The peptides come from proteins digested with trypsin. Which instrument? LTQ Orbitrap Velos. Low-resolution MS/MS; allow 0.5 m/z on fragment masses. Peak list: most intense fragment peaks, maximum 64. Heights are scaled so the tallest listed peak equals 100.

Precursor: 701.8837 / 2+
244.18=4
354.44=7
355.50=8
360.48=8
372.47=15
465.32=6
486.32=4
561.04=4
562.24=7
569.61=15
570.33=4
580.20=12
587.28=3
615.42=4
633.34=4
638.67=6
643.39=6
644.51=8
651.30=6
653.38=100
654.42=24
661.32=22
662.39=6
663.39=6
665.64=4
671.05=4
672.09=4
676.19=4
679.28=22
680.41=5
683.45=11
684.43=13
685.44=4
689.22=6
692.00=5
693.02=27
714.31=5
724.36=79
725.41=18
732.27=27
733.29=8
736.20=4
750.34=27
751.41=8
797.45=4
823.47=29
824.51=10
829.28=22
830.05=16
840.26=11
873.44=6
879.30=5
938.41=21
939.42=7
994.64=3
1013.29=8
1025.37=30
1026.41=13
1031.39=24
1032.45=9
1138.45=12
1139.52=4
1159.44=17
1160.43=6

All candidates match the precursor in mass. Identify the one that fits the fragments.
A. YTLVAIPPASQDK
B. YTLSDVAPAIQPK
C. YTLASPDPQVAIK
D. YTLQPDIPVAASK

Pick B, YTLSDVAPAIQPK.

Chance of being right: 0.99
Peak labels:
244.18	y(2)
465.32	b(4)
562.24	b(5)-18
580.20	b(5)
651.30	a(6)
653.38	y(6)
654.42	y(6) isotope
661.32	b(6)-18
662.39	b(6)-18 isotope
679.28	b(6)
680.41	b(6) isotope
693.02	parent-18(2+)
724.36	y(7)
725.41	y(7) isotope
732.27	b(7)-18
733.29	b(7)-18 isotope
750.34	b(7)
751.41	b(7) isotope
823.47	y(8)
824.51	y(8) isotope
829.28	b(8)-18
938.41	y(9)
939.42	y(9) isotope
1025.37	y(10)
1026.41	y(10) isotope
1031.39	b(10)
1032.45	b(10) isotope
1138.45	y(11)
1139.52	y(11) isotope
1159.44	b(11)
1160.43	b(11) isotope